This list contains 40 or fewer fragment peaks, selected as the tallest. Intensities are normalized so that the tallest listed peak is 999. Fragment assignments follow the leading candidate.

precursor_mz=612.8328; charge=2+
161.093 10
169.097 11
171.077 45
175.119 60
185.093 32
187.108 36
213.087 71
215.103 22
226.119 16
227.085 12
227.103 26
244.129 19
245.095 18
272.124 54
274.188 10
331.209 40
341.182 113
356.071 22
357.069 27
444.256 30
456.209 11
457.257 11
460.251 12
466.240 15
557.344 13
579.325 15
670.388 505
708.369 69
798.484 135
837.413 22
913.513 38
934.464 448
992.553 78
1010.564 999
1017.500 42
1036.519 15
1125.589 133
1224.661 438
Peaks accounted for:
y1: 175.119
DP-CO internal: 185.093
a2: 187.108
DP internal: 213.087
b2: 215.103
DK internal: 244.129
y2: 274.188
y3: 331.209
PDK internal: 341.182
DPDK internal: 456.209
y8++: 457.257
y4: 460.251
y6: 670.388
y7: 798.484
y8: 913.513
y9-H2O: 992.553
y9: 1010.564
y10: 1125.589
p: 1224.661
Top hit: VDPDKPLEGVR (firm)
Calculated mass: 1223.6510 Da | Error: +0.0 ppm | Matched intensity: 75% | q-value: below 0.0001 | From protein: Methenyltetrahydrofolate synthase domain-containing protein (Mthfsd, D3Z4L1) | Observed mass: 1223.651 Da | Residues the ladder does not order: P6-L7

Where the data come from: The origin of the sample is Mus musculus. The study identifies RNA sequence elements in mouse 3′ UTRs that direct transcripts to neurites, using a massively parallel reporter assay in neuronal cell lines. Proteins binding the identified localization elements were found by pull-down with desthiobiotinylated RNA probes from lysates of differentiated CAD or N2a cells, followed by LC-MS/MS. Conditions of this sample: material: RNA pull-down eluate from differentiated neuronal cell lysate; extract: desthiobiotinylated RNA affinity purification. Digestion of the proteins employed trypsin. Measurements were performed with Q Exactive HF as the instrument. The peak lists were processed by MaxQuant, which moves fragments of known charge to their 1+ m/z.